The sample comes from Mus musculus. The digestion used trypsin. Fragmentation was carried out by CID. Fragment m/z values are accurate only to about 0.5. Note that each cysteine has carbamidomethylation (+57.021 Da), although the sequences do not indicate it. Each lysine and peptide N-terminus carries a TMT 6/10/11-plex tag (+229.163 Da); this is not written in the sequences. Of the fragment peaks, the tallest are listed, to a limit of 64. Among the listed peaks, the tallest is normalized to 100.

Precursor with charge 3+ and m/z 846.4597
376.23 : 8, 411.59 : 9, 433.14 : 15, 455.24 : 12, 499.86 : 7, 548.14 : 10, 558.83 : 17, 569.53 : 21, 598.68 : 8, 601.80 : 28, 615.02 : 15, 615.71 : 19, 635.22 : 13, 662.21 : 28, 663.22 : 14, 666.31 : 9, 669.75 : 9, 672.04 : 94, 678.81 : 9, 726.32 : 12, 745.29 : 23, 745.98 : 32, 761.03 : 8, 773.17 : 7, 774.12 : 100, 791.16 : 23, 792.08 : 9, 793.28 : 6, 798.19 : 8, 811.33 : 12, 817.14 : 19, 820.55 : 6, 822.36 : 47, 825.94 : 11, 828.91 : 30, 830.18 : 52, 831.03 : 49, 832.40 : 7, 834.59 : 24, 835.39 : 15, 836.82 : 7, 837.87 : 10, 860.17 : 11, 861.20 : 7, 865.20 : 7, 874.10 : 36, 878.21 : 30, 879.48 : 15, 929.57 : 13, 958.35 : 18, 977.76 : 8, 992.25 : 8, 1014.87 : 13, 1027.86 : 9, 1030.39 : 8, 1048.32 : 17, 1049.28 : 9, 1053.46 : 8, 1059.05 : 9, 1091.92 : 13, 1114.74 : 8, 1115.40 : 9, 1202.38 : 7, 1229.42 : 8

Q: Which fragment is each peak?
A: 376.23 -> y1, 433.14 -> y2, 548.14 -> y3, 791.16 -> y5, 878.21 -> y6, 1048.32 -> y8, 761.03 -> b5, 832.40 -> b6, 1229.42 -> b10, 615.71 -> b10²⁺, 672.04 -> b11²⁺, 745.29 -> b12²⁺, 774.12 -> b13²⁺, 830.18 -> b14²⁺, 874.10 -> b15²⁺, 773.17 -> y5-H2O, 1030.39 -> y8-H2O, 662.21 -> y4 or b4, 929.57 -> b16-H2O²⁺ or y16-H2O²⁺, 792.08 -> y5 isotope, 1049.28 -> y8 isotope

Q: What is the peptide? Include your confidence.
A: GPYDVANLGLLFGLSENDGK
Certainty: 99%
Alternative assignments: none found

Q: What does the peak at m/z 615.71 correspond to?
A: m/z 615.71 is labelled b10²⁺, which refers to the first 10 residues (GPYDVANLGL), charge 2+.